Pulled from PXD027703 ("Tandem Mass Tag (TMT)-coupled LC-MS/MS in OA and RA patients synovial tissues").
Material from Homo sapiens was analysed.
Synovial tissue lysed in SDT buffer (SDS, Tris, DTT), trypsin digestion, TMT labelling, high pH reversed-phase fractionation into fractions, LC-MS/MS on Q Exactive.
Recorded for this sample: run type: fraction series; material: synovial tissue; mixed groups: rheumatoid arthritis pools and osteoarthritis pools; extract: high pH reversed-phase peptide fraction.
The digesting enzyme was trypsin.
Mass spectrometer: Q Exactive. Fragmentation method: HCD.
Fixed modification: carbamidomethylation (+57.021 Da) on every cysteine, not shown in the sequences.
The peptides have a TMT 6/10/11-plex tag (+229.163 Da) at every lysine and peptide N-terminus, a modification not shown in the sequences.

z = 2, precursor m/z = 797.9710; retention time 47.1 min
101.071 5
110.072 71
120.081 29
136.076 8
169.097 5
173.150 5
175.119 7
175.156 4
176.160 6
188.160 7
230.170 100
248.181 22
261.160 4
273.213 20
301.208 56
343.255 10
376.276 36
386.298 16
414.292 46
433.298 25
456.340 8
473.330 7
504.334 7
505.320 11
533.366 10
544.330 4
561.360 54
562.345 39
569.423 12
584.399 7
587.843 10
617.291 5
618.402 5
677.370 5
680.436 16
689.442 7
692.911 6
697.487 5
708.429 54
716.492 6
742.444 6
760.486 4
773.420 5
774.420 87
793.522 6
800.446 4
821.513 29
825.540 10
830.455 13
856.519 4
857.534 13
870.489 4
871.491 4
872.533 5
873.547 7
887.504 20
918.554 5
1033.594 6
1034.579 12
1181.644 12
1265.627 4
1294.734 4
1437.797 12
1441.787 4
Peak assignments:
230.170 tag ion
774.420 y5
301.208 b1
561.360 b3
708.429 b4
414.292 b2
562.345 y3
376.276 y1
120.081 immonium F
821.513 b5
433.298 y2
887.504 y6
273.213 a1
386.298 a2
680.436 a4
1034.579 y7
1181.644 y8
533.366 a3
1033.594 b7
793.522 a5
677.370 y4
544.330 y3-H2O
1294.734 y9
261.160 int(IF)
Candidate: AIFFLPDEGK
Estimated probability: 0.99
Modified residues: only the fixed ones
Calculated monoisotopic mass: 1593.9172 Da
Explained intensity: 66%
Cleavages seen: 9 of 9
From protein: Alpha-1-antitrypsin (SERPINA1, P01009)
Residues: 274-283
Taxon: Homo sapiens
Precursor neutral mass: 1593.927 Da
Termini: one end was not made by the enzyme